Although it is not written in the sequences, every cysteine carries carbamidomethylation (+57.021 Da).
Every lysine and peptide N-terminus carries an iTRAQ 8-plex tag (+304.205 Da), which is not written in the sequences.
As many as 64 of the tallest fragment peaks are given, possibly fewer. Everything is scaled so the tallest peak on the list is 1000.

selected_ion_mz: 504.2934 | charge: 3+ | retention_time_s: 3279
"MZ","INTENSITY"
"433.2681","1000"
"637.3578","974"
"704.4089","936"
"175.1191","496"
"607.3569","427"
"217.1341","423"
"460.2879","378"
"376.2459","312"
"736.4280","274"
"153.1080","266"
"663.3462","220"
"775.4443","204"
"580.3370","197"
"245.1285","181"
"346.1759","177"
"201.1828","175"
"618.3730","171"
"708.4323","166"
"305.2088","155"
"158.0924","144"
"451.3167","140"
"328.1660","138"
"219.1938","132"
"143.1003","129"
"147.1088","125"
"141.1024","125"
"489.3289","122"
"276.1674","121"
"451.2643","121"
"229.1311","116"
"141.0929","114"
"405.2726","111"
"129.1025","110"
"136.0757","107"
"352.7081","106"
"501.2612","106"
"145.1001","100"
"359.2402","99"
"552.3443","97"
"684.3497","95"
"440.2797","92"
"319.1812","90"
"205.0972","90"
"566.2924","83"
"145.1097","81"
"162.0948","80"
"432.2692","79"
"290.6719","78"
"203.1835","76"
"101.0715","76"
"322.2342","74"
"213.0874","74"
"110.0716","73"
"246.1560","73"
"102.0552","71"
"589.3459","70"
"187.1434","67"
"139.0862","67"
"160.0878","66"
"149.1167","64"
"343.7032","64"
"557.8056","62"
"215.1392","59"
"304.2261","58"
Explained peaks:
175.1191	y1 +R
246.1560	y2 +A
359.2402	y3 +I
460.2879	y4 +T
607.3569	y5 +F
704.4089	y6 +P
352.7081	y6^2
775.4443	y7 +A
433.2681	b1 +Q
580.3370	b2 +F
637.3578	b3 +G
736.4280	b4 +V
158.0924	y1-NH3
229.1311	y2-NH3
589.3459	y5-H2O
343.7032	y6-H2O^2
405.2726	a1
552.3443	a2
708.4323	a4
187.1434	int. TI-CO
205.0972	int. FG
215.1392	int. TI
217.1341	int. PF-CO
245.1285	int. PF
328.1660	int. PFT-H2O
346.1759	int. PFT
101.0715	imm. Q
Match: QFGVAPFTIAR, 99%
Formula: C64[13C]7H111N18[15N]O17; Matched intensity: 63%; Cleavages seen: 10 of 10; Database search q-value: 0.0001; Source protein: Collagen alpha-3(VI) chain (COL6A3, P12111); Residues: 1361-1371

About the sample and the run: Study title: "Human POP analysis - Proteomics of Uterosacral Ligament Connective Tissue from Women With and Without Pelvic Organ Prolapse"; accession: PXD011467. The sample was sourced from Homo sapiens. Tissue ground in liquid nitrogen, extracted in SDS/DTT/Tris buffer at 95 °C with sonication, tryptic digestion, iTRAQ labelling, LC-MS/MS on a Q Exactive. Conditions of this sample: material: uterosacral ligament connective tissue. The peptides result from digestion with trypsin. The instrument in this experiment was Q Exactive.